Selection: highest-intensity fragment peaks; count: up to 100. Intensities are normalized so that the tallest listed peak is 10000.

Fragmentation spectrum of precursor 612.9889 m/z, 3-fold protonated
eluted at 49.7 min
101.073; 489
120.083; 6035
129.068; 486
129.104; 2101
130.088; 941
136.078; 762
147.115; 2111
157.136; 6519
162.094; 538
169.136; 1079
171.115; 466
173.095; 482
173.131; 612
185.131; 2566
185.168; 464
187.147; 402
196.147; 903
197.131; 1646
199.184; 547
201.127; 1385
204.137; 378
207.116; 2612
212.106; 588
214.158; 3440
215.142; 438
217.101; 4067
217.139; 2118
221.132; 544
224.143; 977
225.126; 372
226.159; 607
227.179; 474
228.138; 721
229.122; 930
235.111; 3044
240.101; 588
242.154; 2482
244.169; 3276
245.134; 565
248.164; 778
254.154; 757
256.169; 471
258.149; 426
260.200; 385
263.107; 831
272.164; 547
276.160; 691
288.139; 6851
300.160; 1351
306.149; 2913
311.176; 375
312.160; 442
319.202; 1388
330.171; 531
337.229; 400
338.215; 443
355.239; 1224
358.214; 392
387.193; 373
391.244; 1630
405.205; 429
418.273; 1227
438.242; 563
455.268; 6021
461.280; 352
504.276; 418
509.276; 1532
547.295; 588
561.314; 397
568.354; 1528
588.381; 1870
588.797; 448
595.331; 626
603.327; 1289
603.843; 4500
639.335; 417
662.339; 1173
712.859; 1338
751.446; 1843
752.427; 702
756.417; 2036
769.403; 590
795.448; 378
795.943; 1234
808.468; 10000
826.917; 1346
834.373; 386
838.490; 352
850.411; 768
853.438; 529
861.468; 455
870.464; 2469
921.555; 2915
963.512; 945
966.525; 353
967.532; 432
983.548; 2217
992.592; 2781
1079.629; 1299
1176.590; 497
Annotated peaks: imm. F = 120.08; y1-H2O+ = 129.10; y1-NH3+ = 130.09; y1+ = 147.12; a2+ = 157.14; b2+ = 185.13; y2-H2O+ = 258.15; a3+ = 272.16; y2+ = 276.16; b3+ = 300.16; y3-H2O+ = 387.19; y3+ = 405.21; y4+ = 504.28; y10++ = 588.80; y11++ = 662.34; y12++ = 712.86; y13++ = 769.40; y14++ = 826.92; y10+ = 1176.59
Top candidate: ALDLTFNDSDKLVEEK
Posterior probability: 0.99
Elemental formula: C80H129N19O30
Monoisotopic mass: 1835.9153 Da
Error: +16.1 ppm
Intensity explained: 21%
Bond coverage: 9 of 15
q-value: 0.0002
Taxon: Brochothrix thermosphacta
Stretches of unproven order: A1-L2, N7-L12
Likely co-fragmented peptide: FSAIGYGIVATK/2 at m/z 613.85, with b2+ = 235.11; y2+ = 248.16; b3+ = 306.15; y3+ = 319.20; y4+ = 418.27; y6+ = 588.38; y7+ = 751.45; y8+ = 808.47; y9+ = 921.56; y10+ = 992.59; y11+ = 1079.63

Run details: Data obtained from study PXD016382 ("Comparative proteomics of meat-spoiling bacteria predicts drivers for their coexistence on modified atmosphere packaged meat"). Experimental condition: material: bacterial cells; medium: meat simulation medium; time: exponential growth phase. The digestion used trypsin. Instrument used: Q Exactive HF-X. Fragmentation used: HCD.